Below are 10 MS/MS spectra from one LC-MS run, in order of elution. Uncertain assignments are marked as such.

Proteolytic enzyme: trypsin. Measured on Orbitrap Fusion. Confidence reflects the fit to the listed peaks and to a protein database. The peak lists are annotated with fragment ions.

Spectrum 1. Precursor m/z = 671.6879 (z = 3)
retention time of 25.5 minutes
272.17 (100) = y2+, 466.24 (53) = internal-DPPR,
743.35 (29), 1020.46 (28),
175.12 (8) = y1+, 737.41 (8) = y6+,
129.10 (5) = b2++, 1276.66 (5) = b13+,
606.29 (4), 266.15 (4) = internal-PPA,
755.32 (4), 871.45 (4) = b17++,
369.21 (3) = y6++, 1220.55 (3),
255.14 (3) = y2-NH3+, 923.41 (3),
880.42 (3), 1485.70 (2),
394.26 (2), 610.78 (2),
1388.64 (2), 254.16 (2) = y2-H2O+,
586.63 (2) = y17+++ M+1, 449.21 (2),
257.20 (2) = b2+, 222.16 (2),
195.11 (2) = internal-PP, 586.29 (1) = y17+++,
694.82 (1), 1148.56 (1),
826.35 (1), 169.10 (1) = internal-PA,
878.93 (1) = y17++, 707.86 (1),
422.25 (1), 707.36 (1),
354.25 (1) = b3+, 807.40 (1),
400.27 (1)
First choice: KKPPAPAGN[+0.9840]GELDPPRDPR (confidence 55%)
Observed mass: 2012.042 Da

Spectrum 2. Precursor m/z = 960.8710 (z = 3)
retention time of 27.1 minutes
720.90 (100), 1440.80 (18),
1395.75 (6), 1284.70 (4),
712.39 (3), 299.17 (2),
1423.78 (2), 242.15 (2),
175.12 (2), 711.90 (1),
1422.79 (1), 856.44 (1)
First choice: unidentified
Observed mass: 2879.591 Da

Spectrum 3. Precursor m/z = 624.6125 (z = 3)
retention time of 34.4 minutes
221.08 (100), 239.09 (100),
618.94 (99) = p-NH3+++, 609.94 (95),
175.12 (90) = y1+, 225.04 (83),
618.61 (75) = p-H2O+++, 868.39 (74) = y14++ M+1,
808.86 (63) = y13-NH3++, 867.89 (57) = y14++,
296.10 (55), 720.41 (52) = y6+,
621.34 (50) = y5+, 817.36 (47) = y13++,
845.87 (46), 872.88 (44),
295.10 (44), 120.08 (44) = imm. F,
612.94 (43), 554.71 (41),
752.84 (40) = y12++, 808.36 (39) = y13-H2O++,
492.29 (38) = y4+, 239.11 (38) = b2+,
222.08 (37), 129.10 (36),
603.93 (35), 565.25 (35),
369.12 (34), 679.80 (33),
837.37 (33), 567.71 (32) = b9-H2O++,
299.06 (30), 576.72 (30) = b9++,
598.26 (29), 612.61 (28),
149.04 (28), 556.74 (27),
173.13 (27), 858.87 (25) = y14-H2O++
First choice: HTEFVENQEVEVFAR with a calcium ion in place of two protons (+37.947 Da); the site is not settled (confidence 90%)
Observed mass: 1870.816 Da

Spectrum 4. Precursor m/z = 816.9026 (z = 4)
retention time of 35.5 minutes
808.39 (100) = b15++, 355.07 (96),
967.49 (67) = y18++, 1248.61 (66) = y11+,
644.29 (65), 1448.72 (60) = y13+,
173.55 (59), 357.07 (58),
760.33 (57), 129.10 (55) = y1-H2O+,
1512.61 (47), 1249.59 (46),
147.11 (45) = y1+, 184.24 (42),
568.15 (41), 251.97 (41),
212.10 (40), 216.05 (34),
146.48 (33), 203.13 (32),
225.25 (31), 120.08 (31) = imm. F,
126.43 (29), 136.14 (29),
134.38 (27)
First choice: FEKPNSSPNSLEPSTTVLSPYISHGC[+57.0215]LSSK isolated at M+1 (confidence 60%)
Observed mass: 3263.581 Da (M+1 peak)

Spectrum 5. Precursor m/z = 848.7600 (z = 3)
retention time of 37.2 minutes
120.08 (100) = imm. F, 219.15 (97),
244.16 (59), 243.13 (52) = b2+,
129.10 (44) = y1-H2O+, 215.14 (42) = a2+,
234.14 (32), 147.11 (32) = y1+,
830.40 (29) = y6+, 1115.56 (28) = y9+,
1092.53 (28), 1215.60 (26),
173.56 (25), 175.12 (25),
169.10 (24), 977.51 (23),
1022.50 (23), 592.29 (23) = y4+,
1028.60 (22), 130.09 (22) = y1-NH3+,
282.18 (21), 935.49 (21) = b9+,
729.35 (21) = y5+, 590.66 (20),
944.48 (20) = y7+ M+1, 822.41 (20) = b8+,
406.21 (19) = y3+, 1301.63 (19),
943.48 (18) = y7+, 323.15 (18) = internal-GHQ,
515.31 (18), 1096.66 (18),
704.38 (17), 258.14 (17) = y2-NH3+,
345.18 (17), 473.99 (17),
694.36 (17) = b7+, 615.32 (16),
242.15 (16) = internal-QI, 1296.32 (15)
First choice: LESAVGHQIFGNSSATLTHWMQK isolated at M+2 (confidence 95%)
Modified residues: none
Elemental formula: C112H172N32O34S
Observed mass: 2543.258 Da (M+2 peak)

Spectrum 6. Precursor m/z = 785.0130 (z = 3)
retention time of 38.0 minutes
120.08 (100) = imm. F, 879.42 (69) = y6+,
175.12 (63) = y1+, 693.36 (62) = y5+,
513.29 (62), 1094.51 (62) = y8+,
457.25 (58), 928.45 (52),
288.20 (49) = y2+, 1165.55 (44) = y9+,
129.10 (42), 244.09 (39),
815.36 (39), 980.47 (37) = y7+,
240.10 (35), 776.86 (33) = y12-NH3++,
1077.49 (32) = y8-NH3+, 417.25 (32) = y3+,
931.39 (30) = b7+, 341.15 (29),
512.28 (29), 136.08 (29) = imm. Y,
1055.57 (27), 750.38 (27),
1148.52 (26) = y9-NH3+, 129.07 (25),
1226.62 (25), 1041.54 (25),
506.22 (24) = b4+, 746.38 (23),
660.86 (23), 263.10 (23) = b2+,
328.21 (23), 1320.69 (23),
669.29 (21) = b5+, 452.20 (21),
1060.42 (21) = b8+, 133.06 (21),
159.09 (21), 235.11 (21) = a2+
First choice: FDKDYDFEQANTE[+57.0215]FEELR (confidence 45%); or FDKDYDFEQANTEFE[+57.0215]ELR (confidence 25%)
The site of the modification is ambiguous.
Observed mass: 2352.017 Da

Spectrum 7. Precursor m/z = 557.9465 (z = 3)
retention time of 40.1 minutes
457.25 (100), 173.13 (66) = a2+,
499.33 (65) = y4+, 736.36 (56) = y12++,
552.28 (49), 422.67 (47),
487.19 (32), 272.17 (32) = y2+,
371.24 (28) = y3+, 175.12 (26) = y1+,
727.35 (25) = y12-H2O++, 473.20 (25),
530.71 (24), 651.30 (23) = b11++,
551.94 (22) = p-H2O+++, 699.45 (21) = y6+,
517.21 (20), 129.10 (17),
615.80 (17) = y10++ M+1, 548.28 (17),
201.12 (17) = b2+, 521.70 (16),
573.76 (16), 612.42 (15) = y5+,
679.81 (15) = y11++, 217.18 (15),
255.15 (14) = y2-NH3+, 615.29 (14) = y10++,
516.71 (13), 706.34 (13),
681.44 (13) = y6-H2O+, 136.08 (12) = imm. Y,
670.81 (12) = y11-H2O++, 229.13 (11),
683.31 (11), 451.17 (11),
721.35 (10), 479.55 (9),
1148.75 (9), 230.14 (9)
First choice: SLLEYAEESIKVPR + a calcium ion in place of two protons (+37.947 Da) (site open) (confidence 90%)
Observed mass: 1670.818 Da

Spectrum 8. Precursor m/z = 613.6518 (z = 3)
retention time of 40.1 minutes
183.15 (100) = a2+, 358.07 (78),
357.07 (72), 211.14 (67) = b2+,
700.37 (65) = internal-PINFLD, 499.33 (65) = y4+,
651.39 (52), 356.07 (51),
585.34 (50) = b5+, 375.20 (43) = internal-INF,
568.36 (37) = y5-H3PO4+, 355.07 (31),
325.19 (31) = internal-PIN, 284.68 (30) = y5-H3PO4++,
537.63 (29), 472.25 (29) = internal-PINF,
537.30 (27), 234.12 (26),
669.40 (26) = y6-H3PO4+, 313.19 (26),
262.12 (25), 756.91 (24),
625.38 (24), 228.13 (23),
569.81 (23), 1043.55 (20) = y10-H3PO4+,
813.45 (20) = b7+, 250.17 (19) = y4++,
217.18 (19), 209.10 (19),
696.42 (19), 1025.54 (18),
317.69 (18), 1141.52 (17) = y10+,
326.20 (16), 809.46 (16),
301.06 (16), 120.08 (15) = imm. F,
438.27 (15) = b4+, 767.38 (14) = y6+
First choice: LPINFLDTSATS[+79.9663]PVRK (confidence 95%)
Modified residues: phosphorylation on S12
Elemental formula: C79H132N21O27P
Error: -0.2 ppm
Observed mass: 1837.934 Da

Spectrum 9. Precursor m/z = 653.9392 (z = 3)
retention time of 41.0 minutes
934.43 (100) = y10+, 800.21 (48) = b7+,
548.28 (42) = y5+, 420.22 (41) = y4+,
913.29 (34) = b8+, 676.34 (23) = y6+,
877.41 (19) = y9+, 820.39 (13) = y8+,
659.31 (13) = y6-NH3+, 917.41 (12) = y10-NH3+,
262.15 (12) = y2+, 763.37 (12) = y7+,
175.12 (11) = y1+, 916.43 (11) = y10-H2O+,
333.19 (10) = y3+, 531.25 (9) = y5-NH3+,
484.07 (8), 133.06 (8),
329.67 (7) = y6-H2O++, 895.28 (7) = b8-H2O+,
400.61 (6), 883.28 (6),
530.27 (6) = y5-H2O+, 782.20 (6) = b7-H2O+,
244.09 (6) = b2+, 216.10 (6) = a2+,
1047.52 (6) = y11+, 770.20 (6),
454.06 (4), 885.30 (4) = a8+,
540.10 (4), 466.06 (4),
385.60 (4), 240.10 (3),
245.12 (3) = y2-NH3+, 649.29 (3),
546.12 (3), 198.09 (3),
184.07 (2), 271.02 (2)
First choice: DQGSMLDLIGGGSQQSASR, carrying an iron(III) ion in place of three protons (+52.911 Da) at an undetermined site (confidence 90%)
Observed mass: 1958.796 Da

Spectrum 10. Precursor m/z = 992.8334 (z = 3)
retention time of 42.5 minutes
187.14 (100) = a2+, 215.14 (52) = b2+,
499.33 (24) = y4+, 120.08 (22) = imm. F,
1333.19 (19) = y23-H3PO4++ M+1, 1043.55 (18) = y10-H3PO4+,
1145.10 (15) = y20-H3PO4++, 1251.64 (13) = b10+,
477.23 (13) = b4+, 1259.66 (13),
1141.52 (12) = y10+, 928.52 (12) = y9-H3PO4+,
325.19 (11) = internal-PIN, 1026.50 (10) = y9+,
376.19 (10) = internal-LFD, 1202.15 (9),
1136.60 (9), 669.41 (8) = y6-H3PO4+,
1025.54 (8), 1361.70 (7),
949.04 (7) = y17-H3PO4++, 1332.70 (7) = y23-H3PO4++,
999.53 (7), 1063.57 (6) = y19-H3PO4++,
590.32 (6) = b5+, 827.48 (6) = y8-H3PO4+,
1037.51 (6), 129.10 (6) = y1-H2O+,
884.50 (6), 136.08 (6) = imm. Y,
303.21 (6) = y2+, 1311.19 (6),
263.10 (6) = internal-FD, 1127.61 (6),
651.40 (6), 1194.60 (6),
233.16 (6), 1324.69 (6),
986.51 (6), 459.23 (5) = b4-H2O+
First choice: TLFDLYNDRLPINFLDTSATS[+79.9663]PVRK (confidence 90%); or TLFDLYNDRLPINFLDTSAT[+79.9663]SPVRK (confidence 5%)
The site of the modification is ambiguous.
Modified residues: phosphorylation on S21
Elemental formula: C131H207N34O43P
Error: -0.3 ppm
Observed mass: 2975.478 Da